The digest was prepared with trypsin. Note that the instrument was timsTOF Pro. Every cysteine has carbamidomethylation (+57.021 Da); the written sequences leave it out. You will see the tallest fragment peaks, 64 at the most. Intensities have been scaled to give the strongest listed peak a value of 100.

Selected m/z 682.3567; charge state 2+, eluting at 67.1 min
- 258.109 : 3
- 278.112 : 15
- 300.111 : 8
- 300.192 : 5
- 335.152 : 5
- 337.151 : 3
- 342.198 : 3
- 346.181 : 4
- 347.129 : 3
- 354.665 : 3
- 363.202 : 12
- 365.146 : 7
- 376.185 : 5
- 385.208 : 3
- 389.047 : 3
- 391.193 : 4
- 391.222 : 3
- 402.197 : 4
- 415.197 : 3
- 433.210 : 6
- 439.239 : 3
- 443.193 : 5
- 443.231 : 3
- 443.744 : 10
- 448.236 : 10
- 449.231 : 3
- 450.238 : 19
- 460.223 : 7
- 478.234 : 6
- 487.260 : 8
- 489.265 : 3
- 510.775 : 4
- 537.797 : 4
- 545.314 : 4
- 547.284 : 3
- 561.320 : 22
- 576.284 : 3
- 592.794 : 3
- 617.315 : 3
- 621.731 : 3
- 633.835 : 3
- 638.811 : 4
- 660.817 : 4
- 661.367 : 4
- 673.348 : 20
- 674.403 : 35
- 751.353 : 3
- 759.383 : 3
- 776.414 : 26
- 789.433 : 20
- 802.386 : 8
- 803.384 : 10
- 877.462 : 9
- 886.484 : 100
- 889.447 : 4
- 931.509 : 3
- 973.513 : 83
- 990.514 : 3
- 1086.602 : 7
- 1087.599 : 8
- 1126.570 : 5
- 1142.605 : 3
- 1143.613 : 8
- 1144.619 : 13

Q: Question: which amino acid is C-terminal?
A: Arginine, symbol R.

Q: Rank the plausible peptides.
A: GYGLSPDLIICR
Posterior probability: 99%

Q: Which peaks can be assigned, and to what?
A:
335.15: y_2
448.24: y_3
561.32: y_4
674.40: y_5
789.43: y_6
886.48: y_7
443.74: y_7++
973.51: y_8
487.26: y_8++
1086.60: y_9
1143.61: y_10
278.11: b_3
391.19: b_4
478.23: b_5
803.38: b_8
460.22: b_5-H2O
363.20: a_4
450.24: a_5
673.35: precursor-H2O++
1087.60: y_9 iso1

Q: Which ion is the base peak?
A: Assignment for m/z 886.484: y_7, i.e. the last 7 residues (PDLIICR), charge 1+.

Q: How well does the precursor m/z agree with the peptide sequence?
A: Calculated m/z: 682.3556; error: +1.7 ppm.

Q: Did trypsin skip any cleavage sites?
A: Count: 0.

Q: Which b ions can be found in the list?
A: b3, b4, b5 and b8.